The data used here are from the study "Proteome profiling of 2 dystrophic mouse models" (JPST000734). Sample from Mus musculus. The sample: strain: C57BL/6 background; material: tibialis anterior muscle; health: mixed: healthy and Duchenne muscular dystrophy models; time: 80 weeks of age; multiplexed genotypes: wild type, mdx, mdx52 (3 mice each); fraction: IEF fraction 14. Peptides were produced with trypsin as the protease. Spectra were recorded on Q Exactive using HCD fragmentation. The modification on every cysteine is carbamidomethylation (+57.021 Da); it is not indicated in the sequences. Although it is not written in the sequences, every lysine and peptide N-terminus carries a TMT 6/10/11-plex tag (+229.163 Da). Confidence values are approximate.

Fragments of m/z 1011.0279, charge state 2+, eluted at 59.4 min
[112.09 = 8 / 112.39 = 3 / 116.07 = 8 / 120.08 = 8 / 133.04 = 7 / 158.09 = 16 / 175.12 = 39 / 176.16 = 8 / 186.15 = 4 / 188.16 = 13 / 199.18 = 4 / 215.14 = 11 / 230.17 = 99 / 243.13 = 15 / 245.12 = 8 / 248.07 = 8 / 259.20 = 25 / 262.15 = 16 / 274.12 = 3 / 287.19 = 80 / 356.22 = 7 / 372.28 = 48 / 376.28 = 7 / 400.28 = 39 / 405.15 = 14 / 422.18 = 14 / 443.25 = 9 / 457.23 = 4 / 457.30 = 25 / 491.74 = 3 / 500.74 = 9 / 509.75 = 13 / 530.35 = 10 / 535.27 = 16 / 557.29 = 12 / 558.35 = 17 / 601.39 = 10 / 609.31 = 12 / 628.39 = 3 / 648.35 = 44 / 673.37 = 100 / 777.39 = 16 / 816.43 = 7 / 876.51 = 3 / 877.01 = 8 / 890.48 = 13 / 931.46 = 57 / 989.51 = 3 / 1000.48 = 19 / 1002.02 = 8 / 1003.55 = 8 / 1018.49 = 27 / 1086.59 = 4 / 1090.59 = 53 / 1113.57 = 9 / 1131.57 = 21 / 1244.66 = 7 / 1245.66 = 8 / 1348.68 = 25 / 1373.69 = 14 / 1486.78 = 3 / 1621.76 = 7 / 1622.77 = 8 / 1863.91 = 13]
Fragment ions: 175.12 (y1 +R), 262.15 (y2 +S), 422.18 (y3 +C), 535.27 (y4 +I), 648.35 (y5 +I), 777.39 (y6 +E), 890.48 (y7 +I), 1090.59 (y9 +SL), 1348.68 (y11 +E[Methyl]D), 1621.76 (y14 +GTD), 287.19 (b1 +G), 400.28 (b2 +L), 457.30 (b3 +G), 558.35 (b4 +T), 673.37 (b5 +D), 816.43 (b6 +E[Methyl]), 931.46 (b7 +D), 1018.49 (b8 +S), 1131.57 (b9 +L), 1244.66 (b10 +I), 1373.69 (b11 +E), 1486.78 (b12 +I), 158.09 (y1-NH3), 245.12 (y2-NH3), 405.15 (y3-NH3), 1000.48 (b8-H2O), 1113.57 (b9-H2O), 259.20 (a1), 372.28 (a2), 530.35 (a4), 1002.02 (precursor-H2O^2+), 215.14 (int. IE-CO), 243.13 (int. IE), 248.07 (int. CS), 274.12 (int. IC), 356.22 (int. LIE), 443.25 (int. SLIE), 112.09 (imm(R-NH3)), 133.04 (imm(C(cam))), 230.17 (whole tag), 1245.66 (b10 M+1), 1622.77 (y14 M+1)
Assignment: GLGTDE[Methyl]DSLIEIICSR
Conf.: 90%
Monoisotopic mass: 2020.0350 Da; Mass error: +3.1 ppm; Matched intensity: 86%; Bonds covered: 15 of 15